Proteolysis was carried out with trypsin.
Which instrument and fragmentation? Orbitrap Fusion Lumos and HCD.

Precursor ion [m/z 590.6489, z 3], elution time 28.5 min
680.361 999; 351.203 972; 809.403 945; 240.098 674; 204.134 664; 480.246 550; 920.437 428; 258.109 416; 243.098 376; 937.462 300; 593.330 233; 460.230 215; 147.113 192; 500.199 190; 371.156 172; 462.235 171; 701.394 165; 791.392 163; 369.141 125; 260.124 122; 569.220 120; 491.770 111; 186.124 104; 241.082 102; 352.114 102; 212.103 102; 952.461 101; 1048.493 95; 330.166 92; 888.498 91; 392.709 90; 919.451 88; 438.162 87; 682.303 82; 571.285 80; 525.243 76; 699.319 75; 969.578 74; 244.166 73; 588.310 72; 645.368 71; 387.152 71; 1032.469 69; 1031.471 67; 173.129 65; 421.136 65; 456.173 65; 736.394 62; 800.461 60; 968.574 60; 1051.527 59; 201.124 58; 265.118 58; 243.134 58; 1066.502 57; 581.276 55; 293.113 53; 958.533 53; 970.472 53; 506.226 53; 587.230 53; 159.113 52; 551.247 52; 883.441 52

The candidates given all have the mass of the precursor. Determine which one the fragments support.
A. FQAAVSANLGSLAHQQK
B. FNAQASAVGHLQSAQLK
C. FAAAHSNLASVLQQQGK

The answer is C, FAAAHSNLASVLQQQGK. How many b and y ions match? 1 for A, 1 for B and 11 for C.

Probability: 0.99
Peaks accounted for: y1 at 147.113, y2-18 at 186.124, y2 at 204.134, y6^2 at 351.203, y5-17 at 571.285, y5 at 588.310, y11^2 at 593.330, b7 at 699.319, y6 at 701.394, y7 at 800.461, b9 at 883.441, b10-18 at 952.461, y9 at 958.533, b10 at 970.472, b11-18 at 1051.527